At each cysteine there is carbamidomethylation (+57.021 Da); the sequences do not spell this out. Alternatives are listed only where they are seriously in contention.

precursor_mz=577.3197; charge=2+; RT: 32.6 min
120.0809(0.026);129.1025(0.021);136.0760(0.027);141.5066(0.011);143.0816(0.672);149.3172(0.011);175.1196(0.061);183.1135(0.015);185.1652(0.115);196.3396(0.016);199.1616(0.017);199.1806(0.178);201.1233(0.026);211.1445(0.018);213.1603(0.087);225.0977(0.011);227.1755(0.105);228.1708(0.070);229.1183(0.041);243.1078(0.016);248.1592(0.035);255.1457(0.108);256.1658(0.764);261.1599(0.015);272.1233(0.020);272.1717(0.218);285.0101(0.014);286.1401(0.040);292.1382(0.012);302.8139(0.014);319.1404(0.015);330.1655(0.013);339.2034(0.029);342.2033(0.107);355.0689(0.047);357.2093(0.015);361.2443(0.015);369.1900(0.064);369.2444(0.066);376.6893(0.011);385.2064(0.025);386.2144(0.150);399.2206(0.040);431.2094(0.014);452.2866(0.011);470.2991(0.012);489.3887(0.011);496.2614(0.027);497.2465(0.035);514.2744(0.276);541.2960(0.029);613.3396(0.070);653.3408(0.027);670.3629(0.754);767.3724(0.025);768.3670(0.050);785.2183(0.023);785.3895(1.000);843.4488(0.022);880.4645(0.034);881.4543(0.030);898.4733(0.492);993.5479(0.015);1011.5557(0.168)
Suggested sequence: [Carbamyl]-VLLDGVQNPR, 85%
Modifications: carbamylation on the N-terminus
Formula: C49H84N16O16
Theoretical neutral mass: 1152.6251 Da
Share of listed intensity explained: 88%
Source protein: Complement C3 (C3, P01024)
Location: 306-315
Order taken from the database: none
Peak identities:
143.08 b1+
175.12 y1+
199.18 internal LL-CO
201.12 internal LD-CO
227.18 internal LL
228.17 a2+
229.12 internal LD
243.11 internal QN
255.15 y2-NH3+
256.17 b2+
272.12 internal DGV
272.17 y2+
286.14 internal LDG
342.20 internal LLD
369.19 y3-NH3+
385.21 internal LDGV
386.21 y3+
399.22 internal LLDG
496.26 y4-H2O+
497.25 y4-NH3+
514.27 y4+
541.30 b5+
613.34 y5+
653.34 y6-NH3+
670.36 y6+
767.37 y7-H2O+
768.37 y7-NH3+
785.39 y7+
880.46 y8-H2O+
881.45 y8-NH3+
898.47 y8+
993.55 y9-H2O+
1011.56 y9+

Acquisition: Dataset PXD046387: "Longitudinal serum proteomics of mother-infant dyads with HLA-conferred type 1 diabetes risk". The sample was prepared from Homo sapiens. Sample details: material: serum; clinical group: HLA-conferred type 1 diabetes risk; time: time of delivery. The digestion used trypsin. How were the spectra acquired? On Q Exactive HF, using HCD.